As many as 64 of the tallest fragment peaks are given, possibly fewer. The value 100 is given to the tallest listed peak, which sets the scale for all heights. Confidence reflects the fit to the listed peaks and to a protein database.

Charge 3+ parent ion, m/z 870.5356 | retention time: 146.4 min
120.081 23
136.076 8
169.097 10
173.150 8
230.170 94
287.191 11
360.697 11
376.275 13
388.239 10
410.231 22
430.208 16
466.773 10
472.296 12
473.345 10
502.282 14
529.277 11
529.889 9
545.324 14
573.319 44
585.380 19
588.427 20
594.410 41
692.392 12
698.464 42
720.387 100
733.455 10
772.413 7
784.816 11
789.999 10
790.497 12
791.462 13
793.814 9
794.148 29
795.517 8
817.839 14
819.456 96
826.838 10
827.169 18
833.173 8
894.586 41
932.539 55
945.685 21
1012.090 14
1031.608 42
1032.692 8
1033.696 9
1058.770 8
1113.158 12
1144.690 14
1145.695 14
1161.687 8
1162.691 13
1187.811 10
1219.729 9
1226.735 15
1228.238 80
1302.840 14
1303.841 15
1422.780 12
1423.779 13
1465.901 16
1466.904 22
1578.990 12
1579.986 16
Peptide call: (tmt)-GTGGAFVLVLYDEIK(tmt)K(tmt)VL - 99%
Chemical formula: C115[13C]12H208N23[15N]3O31
Calculated monoisotopic mass: 2608.5812 Da
Share of listed intensity explained: 63%
Cleavages seen: 14 of 17
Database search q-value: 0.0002
Source protein: ADP,ATP carrier protein (sesB, Q26365)
Protein positions: 295-312
Neutral mass: 2608.585 Da
Order not fixed by the main ion series: K16-L18
Interpreted peaks: Imm-F = 120.08; Imm-Y = 136.08; intact tag = 230.17; b1 = 287.19; b2 = 388.24; y4++ = 473.35; b4 = 502.28; y5++ = 529.89; a5 = 545.32; b5 = 573.32; y3 = 588.43; y6++ = 594.41; a6 = 692.39; b6 = 720.39; y8++ = 733.46; y9++ = 790.00; y9++ isotope = 790.50; a7 = 791.46; b7 = 819.46; b8 = 932.54; y4 = 945.69; b9 = 1031.61; y5 = 1058.77; b10 = 1144.69; b10 isotope = 1145.70; y6 = 1187.81; y7 = 1302.84; y7 isotope = 1303.84; b12 = 1422.78; b12 isotope = 1423.78; y8 = 1465.90; y8 isotope = 1466.90; y9 = 1578.99; y9 isotope = 1579.99

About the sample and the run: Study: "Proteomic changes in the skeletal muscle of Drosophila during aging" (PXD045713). The sample was prepared from Drosophila melanogaster. Conditions of this sample: run type: fraction series; strain: w1118; material: thorax (skeletal muscle), male; mixed conditions: age 1 week and 8 weeks; fraction: 13. Protease used: trypsin. The measurements used Orbitrap Fusion as the mass spectrometer and HCD for fragmentation.